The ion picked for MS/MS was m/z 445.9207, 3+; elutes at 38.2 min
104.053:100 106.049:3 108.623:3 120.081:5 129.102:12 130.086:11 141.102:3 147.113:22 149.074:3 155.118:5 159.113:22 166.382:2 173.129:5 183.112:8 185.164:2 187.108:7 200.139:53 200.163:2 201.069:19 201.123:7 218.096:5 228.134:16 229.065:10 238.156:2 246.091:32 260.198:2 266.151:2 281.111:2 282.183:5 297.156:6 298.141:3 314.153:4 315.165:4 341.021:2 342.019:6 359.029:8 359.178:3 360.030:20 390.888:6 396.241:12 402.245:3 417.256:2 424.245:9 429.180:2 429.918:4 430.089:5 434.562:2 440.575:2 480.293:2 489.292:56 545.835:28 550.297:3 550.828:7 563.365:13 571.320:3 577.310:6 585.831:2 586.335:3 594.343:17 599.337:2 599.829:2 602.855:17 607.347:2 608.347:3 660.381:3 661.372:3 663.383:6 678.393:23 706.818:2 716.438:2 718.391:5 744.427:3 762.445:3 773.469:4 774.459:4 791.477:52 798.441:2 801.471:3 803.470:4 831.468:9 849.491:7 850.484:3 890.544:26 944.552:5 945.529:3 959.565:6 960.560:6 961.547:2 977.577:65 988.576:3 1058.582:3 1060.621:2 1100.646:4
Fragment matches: imm M (104.053), imm F (120.081), y1-H2O (129.102), y1-NH3 (130.086), y1 (147.113), int(SV-CO) (159.113), int(IS-CO) (173.129), int(IS-H2O) (183.112), int(SV) (187.108), int(NI-CO) (200.139), int(IS) (201.123), a2 (218.096), int(NI) (228.134), b2-NH3 (229.065), b2 (246.091), y2 (260.198), y4^2+ (282.183), int(NIS-H2O) (297.156), int(NIS) (315.165), b3 (359.178), y6^2+ (396.241), b4-NH3 (429.180), y8^2+ (489.292), y9^2+ (545.835), y4 (563.365), y10-NH3^2+ (594.343), y10^2+ (602.855), y5-H2O (660.381), y5-NH3 (661.372), y5 (678.393), y6-H2O (773.469), y6 (791.477), y7 (890.544), y8-H2O (959.565), y8 (977.577)
Top candidate: MNISVLDRFLK (confident, 99%)
Modified residues: none | Calculated mass: 1334.7380 Da | Explained intensity: 73% | Source protein: Peptidase T (pepT, B2UNN9) | Protein's organism: Akkermansia muciniphila | Order taken from the database: R8-F9

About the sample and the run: The origin of the sample is Akkermansia muciniphila ATCC BAA-835. Sample details: strain: MucT (ATCC BAA-835); material: cells; medium: basal medium; treatment: vehicle control; time: 12 h. Protease: trypsin. Spectra were recorded on Orbitrap Exploris 480 using HCD fragmentation.